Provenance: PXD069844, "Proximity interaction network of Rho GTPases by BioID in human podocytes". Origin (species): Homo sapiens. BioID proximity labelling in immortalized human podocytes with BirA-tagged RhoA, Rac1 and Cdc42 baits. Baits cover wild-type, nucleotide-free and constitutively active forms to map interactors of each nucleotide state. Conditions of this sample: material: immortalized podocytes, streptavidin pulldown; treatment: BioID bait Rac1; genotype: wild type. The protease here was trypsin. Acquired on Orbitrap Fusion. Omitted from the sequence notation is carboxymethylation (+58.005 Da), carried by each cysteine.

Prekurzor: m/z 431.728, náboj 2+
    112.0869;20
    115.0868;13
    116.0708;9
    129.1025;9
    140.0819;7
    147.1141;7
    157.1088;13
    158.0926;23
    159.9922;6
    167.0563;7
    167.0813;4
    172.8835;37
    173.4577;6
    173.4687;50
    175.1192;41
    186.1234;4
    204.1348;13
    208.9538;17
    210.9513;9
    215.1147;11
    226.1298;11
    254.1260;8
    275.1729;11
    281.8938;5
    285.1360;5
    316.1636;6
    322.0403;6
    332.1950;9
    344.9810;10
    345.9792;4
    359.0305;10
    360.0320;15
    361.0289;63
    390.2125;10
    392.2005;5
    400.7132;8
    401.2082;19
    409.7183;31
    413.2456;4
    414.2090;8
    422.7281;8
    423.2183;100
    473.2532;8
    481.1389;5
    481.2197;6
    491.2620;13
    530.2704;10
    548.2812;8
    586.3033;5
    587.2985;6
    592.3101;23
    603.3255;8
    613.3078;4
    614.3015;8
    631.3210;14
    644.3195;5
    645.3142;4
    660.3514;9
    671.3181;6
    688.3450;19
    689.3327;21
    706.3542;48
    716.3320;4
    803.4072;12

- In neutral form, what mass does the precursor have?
  The expression (m/z − 1.00728) × 2 evaluates to 861.441 Da.

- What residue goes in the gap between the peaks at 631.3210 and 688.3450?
  The step is 57.0240; glycine (G) has residue mass 57.0215 and matches it.

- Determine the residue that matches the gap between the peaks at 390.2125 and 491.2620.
  For a gap of 101.0495, the match is threonine (T), with residue mass 101.0477.

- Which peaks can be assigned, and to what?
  [(175.1192, "y1"), (390.2125, "y4"), (491.2620, "y5"), (592.3101, "y6"), (706.3542, "y7"), (473.2532, "b4"), (530.2704, "b5"), (631.3210, "b6"), (316.1636, "b6++"), (688.3450, "b7"), (157.1088, "y1-H2O"), (158.0926, "y1-NH3"), (215.1147, "y2-NH3"), (689.3327, "y7-NH3"), (254.1260, "b2-NH3"), (613.3078, "b6-H2O"), (614.3015, "b6-NH3"), (671.3181, "b7-NH3"), (603.3255, "a6"), (660.3514, "a7"), (422.7281, "precursor-H2O++"), (423.2183, "precursor-NH3++"), (112.0869, "immonium R-NH3")]

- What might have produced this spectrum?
  RNTTGTGR
Probability correct: 99%

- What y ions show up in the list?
  y1, y4, y5, y6 and y7.